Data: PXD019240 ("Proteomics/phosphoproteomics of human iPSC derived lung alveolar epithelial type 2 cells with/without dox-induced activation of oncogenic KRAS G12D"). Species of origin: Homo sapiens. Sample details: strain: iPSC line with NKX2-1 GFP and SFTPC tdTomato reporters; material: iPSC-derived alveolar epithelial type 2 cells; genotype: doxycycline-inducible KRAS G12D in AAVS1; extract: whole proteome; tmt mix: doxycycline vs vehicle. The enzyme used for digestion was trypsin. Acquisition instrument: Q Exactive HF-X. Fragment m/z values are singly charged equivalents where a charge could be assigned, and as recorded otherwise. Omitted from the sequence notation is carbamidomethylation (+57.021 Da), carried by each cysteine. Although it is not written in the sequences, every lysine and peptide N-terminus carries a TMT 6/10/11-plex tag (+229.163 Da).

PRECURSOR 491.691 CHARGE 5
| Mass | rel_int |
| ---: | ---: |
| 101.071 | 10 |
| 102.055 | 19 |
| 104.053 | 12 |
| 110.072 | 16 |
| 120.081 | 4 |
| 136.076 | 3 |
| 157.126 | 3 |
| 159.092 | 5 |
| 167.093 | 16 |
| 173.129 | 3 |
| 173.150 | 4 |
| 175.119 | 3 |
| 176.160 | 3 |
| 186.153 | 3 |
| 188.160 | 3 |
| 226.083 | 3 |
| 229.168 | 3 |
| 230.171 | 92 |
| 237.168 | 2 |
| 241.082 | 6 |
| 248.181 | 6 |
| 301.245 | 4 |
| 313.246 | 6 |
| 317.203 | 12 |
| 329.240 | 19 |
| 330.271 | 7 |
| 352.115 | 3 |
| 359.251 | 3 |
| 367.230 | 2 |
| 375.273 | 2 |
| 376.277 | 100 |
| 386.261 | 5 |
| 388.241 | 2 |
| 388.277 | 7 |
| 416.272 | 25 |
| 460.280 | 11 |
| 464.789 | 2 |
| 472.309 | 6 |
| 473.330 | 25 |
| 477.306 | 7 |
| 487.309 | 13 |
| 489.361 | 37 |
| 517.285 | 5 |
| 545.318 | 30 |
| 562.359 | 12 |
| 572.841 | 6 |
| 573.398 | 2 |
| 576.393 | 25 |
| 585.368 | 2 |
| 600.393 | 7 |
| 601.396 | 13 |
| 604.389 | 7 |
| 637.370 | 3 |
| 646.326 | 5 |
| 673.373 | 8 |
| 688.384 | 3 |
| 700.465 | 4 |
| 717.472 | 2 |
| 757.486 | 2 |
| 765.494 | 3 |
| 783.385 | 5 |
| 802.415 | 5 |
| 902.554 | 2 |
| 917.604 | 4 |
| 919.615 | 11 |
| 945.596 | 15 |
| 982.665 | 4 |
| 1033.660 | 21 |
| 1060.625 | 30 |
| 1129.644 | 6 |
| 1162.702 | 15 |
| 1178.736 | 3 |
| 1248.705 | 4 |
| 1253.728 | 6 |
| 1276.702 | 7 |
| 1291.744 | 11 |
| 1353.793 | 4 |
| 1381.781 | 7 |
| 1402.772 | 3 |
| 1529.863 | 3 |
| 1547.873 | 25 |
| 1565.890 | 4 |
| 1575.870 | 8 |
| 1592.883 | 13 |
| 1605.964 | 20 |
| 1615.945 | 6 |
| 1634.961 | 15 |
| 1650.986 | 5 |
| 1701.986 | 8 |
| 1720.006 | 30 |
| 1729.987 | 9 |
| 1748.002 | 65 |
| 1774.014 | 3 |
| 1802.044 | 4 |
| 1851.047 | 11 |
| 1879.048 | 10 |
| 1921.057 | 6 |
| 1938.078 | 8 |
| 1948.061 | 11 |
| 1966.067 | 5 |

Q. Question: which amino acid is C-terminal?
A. Lysine (K).

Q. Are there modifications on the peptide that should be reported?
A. None to report.

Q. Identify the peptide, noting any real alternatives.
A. VMQKDSEKNMSIK 99%

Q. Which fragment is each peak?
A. 101.071 is immonium Q, 102.055 is immonium E, 104.053 is immonium M, 230.171 is intact tag, 301.245 is a1, 329.240 is b1, 359.251 is y1-NH3, 376.277 is y1, 460.280 is b2, 464.789 is b4-NH3(2+), 489.361 is y2, 576.393 is y3, 688.384 is internal QKDS, 917.604 is a4, 945.596 is b4, 1060.625 is b5, 1129.644 is b6-H2O, 1178.736 is y6, 1248.705 is a7, 1276.702 is b7, 1615.945 is b8-H2O, 1720.006 is a9, 1729.987 is b9-H2O, 1748.002 is b9, 1851.047 is a10, 1879.048 is b10, 1938.078 is a11, 1948.061 is b11-H2O, 1966.067 is b11